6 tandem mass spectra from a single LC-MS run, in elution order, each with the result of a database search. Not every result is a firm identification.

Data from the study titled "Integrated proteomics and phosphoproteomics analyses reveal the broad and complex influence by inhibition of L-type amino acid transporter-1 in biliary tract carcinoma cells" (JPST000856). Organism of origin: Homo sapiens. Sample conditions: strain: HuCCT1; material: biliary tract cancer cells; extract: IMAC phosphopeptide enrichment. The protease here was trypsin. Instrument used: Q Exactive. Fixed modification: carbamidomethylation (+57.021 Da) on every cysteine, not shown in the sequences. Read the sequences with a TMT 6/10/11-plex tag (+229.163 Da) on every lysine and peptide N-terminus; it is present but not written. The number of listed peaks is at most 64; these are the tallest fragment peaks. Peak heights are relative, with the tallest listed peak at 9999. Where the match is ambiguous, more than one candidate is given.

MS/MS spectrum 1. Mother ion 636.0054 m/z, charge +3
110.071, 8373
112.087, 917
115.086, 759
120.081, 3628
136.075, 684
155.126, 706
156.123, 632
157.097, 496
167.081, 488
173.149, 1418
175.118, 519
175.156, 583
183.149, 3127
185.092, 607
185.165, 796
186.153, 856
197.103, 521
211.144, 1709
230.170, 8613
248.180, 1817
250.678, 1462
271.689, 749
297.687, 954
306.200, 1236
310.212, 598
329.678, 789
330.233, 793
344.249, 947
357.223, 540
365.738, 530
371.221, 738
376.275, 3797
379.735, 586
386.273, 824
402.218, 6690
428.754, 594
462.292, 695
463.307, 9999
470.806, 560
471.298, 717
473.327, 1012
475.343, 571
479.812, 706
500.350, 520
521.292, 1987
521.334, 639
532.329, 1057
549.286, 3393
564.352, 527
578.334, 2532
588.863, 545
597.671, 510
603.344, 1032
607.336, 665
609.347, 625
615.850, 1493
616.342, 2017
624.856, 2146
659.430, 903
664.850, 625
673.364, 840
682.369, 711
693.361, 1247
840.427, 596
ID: RRS[Phospho]FPLFDN[Deamidated]SK (prob. 90%)
PTMs: phosphorylation on S3 and deamidation on N9
Calculated monoisotopic mass: 1904.9915 Da
Explained intensity: 39%
Bond coverage: 7 of 10
Protein match: Protein FAM83B (FAM83B, Q5T0W9)
Peak assignments: 112.087 immonium R-NH3, 120.081 immonium F, 230.170 whole tag, 271.689 b2^2, 306.200 b3-H3PO4^2, 376.275 y1, 379.735 b4-H3PO4^2, 386.273 b1, 463.307 y2, 578.334 y3, 603.344 precursor-H3PO4^3, 615.850 b8-H3PO4^2, 673.364 b9-H3PO4^2, 693.361 y4, 840.427 y5

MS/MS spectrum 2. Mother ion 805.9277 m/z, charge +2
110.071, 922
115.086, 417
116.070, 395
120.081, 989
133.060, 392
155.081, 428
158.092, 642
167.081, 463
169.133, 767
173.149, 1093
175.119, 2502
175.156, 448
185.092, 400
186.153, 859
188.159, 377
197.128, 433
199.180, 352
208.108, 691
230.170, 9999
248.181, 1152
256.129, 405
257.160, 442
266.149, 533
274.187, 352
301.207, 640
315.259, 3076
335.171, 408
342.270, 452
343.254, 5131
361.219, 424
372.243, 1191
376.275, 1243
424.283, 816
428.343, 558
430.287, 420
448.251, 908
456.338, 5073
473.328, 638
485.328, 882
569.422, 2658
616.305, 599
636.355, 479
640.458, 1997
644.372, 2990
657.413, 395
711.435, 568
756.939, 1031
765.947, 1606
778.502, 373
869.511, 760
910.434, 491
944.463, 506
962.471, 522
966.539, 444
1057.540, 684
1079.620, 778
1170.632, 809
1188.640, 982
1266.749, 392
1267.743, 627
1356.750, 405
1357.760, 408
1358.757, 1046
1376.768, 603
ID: ILIACS[Phospho]PVSSVR (prob. 99%)
PTMs: phosphorylation on S6
Calculated monoisotopic mass: 1609.8466 Da
Explained intensity: 60%
Bond coverage: 9 of 11
Protein match: Deoxynucleotidyltransferase terminal-interacting protein 2 (DNTTIP2, Q5QJE6)
Termini: one end was not made by the enzyme
Peak assignments: 158.092 y1-NH3, 169.133 int PV-CO, 175.119 y1, 197.128 int PV, 230.170 whole tag, 257.160 y2-NH3, 274.187 y2, 315.259 a1, 343.254 b1, 361.219 y3, 428.343 a2, 448.251 y4, 456.338 b2, 569.422 b3, 640.458 b4, 644.372 y6, 756.939 precursor-H3PO4^2, 869.511 b6-H3PO4, 944.463 y9-H3PO4, 1057.540 y10-H3PO4, 1170.632 y11-H3PO4

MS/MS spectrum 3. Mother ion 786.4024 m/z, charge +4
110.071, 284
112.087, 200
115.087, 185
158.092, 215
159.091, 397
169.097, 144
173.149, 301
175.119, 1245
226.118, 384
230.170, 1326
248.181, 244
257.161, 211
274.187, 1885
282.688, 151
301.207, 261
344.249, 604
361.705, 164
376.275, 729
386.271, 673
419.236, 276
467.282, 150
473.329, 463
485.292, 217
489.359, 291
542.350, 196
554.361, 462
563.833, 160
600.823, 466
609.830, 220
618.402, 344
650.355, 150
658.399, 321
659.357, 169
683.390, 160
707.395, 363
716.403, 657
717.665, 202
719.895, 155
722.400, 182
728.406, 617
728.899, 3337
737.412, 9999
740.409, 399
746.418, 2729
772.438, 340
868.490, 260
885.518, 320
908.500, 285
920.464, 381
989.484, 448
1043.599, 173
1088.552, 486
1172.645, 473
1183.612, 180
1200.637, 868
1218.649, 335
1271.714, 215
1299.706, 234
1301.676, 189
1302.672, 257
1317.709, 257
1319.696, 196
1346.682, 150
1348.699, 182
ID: APSPTGPALISGAS[Phospho]PVHCAADGTVELK picked at isotope +1 (prob. 35%) or APSPTGPALISGASPVHCAADGT[Phospho]VELK picked at isotope +1 (prob. 35%) or APSPTGPALIS[Phospho]GASPVHCAADGTVELK picked at isotope +1 (prob. 15%)
Protein match: Putative Polycomb group protein ASXL2 (ASXL2, Q76L83)
Peak assignments, taking the likeliest candidate: 110.071 immonium H, 230.170 whole tag, 301.207 b1, 376.275 y1, 467.282 b3-H2O, 485.292 b3, 489.359 y2, 618.402 y3, 683.390 b5, 722.400 b6-H2O, 740.409 b6, 908.500 b8, 1043.599 y8-H2O

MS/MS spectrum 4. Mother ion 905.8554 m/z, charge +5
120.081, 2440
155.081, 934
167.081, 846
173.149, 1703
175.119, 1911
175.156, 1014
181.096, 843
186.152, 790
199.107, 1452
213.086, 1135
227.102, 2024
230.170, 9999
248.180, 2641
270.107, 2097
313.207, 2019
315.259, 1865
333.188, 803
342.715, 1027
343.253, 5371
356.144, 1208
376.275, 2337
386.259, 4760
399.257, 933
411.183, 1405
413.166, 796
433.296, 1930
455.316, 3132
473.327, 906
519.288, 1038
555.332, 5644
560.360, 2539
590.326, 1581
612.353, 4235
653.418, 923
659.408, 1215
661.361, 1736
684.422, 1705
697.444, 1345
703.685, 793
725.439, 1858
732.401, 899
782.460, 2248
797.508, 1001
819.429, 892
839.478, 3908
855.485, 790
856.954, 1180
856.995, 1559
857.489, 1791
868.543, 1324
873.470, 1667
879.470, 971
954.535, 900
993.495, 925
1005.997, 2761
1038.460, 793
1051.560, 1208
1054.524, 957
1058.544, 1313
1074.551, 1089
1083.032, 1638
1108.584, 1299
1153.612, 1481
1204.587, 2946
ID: LPN[Deamidated]GLGGPNGFPKPT[Phospho]PEEGPPELNRQSPNSSSAAASVASR picked at isotope +1 (prob. 90%)
PTMs: deamidation on N3 and phosphorylation on T15
Calculated monoisotopic mass: 4523.2488 Da
Explained intensity: 53%
Bond coverage: 15 of 39
Protein match: Probable E3 ubiquitin-protein ligase IRF2BPL (IRF2BPL, Q9H1B7)
Peak assignments: 120.081 immonium F, 175.119 y1, 230.170 whole tag, 270.107 int PN[Deamidated]G, 315.259 a1, 333.188 y3, 343.253 b1, 356.144 int PEE, 413.166 int PEEG, 519.288 y5, 555.332 b3, 590.326 y6, 612.353 b4, 659.408 int GFPK, 661.361 y7, 697.444 a5, 725.439 b5, 732.401 y8, 782.460 b6, 819.429 y9, 839.478 b7, 993.495 y11, 1005.997 y20-H2O^2, 1054.524 y21-H2O^2, 1083.032 y22-H2O^2, 1204.587 y13

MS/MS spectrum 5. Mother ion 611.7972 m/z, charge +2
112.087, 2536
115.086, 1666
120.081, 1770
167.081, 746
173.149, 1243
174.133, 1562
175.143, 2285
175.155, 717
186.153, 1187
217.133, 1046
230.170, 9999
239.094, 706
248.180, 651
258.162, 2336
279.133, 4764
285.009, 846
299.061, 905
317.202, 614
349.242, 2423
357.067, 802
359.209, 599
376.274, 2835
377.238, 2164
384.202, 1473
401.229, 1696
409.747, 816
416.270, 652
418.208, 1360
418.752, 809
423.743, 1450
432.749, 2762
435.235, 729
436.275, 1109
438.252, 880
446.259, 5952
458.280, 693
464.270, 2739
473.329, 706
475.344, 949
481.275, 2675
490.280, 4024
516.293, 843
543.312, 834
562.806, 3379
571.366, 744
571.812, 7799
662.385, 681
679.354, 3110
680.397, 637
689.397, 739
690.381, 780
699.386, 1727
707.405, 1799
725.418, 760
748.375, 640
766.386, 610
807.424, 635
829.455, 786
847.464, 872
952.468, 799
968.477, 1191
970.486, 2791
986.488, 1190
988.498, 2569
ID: FS[Phospho]PFRPY (prob. 99%)
PTMs: phosphorylation on S2
Calculated monoisotopic mass: 1221.5787 Da
Explained intensity: 39%
Bond coverage: 4 of 6
Protein match: Serine/arginine-rich splicing factor 9 (SRSF9, Q13242)
Termini: one end was not made by the enzyme
Peak assignments: 112.087 immonium R-NH3, 120.081 immonium F, 230.170 whole tag, 279.133 y2, 349.242 a1, 377.238 b1, 401.229 int PFR, 418.208 y3-NH3, 423.743 b5-H3PO4^2, 435.235 y3, 446.259 b2-H3PO4, 543.312 b3-H3PO4, 562.806 precursor-H3PO4^2, 679.354 y5, 690.381 b4-H3PO4, 748.375 y6-H3PO4

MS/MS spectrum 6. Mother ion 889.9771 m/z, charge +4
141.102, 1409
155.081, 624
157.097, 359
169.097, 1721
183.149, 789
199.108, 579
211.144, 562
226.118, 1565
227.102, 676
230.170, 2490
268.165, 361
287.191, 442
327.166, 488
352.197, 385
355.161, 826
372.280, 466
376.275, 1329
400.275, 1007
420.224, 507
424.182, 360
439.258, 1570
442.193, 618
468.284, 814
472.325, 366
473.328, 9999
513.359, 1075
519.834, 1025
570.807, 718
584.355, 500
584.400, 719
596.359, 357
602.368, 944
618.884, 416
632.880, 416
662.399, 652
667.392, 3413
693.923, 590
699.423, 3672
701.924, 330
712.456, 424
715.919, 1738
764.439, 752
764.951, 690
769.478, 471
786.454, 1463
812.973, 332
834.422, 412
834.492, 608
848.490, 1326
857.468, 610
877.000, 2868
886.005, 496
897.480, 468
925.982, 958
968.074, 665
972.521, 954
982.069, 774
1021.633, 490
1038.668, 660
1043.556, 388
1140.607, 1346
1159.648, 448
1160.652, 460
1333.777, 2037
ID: GLLAQGLRPES[Phospho]PPPAGPLLNGAPAGESPQPK picked at isotope +2 (prob. 99%)
PTMs: phosphorylation on S11
Calculated monoisotopic mass: 3553.9064 Da
Explained intensity: 70%
Bond coverage: 12 of 30
Protein match: Protein Niban 2 (NIBAN2, Q96TA1)
Peak assignments: 141.102 int PA-CO, 155.081 int GP, 169.097 int PA, 183.149 int PL-CO, 199.108 int PE-CO, 211.144 int PL, 226.118 int PQ, 227.102 int PE, 230.170 whole tag, 268.165 int GPL, 287.191 b1, 355.161 int PAGE, 372.280 a2, 376.275 y1, 400.275 b2, 420.224 int PPPAG, 442.193 int ESPQ, 473.328 y2, 513.359 b3, 519.834 b8^2, 584.355 y3-NH3, 584.400 b4, 632.880 b10^2, 667.392 b11-H3PO4^2, 712.456 b5, 715.919 b12-H3PO4^2, 764.439 b13-H3PO4^2, 769.478 b6, 812.973 b14-H3PO4^2, 848.490 b15-H3PO4^2, 877.000 b16-H3PO4^2, 897.480 b15^2, 925.982 b16^2, 982.069 b18-H3PO4^2, 1021.633 b8-NH3, 1038.668 b8, 1159.648 b22-H3PO4^2, 1333.777 b11-H3PO4